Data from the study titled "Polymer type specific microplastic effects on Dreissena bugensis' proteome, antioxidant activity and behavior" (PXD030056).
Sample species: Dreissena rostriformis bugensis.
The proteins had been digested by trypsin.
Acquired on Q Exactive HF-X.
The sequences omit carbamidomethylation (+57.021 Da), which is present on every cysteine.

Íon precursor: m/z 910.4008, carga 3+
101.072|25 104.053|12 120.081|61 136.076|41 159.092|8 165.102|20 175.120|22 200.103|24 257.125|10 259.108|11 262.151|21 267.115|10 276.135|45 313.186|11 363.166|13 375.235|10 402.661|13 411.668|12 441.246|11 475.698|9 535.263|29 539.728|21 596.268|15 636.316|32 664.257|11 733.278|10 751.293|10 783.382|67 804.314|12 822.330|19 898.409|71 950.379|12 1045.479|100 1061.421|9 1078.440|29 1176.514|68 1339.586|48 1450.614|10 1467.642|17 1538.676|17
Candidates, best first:
- FQSADDSAQQLAQYMFDFTCLSR, 0.99
Modified residues: only the fixed ones
Calculated mass: 2728.1898 Da
Bonds covered: 19 of 22
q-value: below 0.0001
Fragment matches: imm Q 101.07, imm M 104.05, imm F 120.08, imm Y 136.08, y1+ 175.12, int(AQ) 200.10, int(QQ) 257.13, b2-NH3+ 259.11, y2+ 262.15, b2+ 276.14, int(QLA) 313.19, b3+ 363.17, y3+ 375.24, int(AQQL) 441.25, y4+ 535.26, y5+ 636.32, b6+ 664.26, b7-H2O+ 733.28, b7+ 751.29, y6+ 783.38, b8-H2O+ 804.31, b8+ 822.33, y7+ 898.41, b9+ 950.38, y8+ 1045.48, b10-NH3+ 1061.42, b10+ 1078.44, y9+ 1176.51, y10+ 1339.59, y11-NH3+ 1450.61, y11+ 1467.64, y12+ 1538.68